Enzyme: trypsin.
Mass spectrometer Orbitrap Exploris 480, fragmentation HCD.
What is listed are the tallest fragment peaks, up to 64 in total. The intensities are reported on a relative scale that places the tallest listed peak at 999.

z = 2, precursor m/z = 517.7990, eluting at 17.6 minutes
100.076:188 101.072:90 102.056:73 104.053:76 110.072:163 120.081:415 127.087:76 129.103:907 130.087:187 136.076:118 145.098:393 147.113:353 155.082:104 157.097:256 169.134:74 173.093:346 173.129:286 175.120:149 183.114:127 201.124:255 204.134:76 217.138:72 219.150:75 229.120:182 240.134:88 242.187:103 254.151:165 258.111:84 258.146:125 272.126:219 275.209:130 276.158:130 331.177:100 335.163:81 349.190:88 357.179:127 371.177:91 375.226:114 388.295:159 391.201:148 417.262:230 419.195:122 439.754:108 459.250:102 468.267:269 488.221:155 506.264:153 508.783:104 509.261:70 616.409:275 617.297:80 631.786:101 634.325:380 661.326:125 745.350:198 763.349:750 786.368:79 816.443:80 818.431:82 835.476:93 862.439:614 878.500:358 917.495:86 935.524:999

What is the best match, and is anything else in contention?
VGDFVELKK (99%)

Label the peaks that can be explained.
935.524 = y8 | 129.103 = a2 | 120.081 = immonium F | 878.500 = y7 | 147.113 = y1 | 616.409 = y5 | 468.267 = y8^2+ | 157.097 = b2 | 201.124 = internal VE-28 | 272.126 = b3 | 130.087 = y1-17 | 229.120 = internal VE | 388.295 = y3 | 391.201 = a4 | 275.209 = y2 | 419.195 = b4 | 439.754 = y7^2+ | 242.187 = internal LK | 102.056 = immonium E

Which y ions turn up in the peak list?
y1, y2, y3, y5, y7 and y8.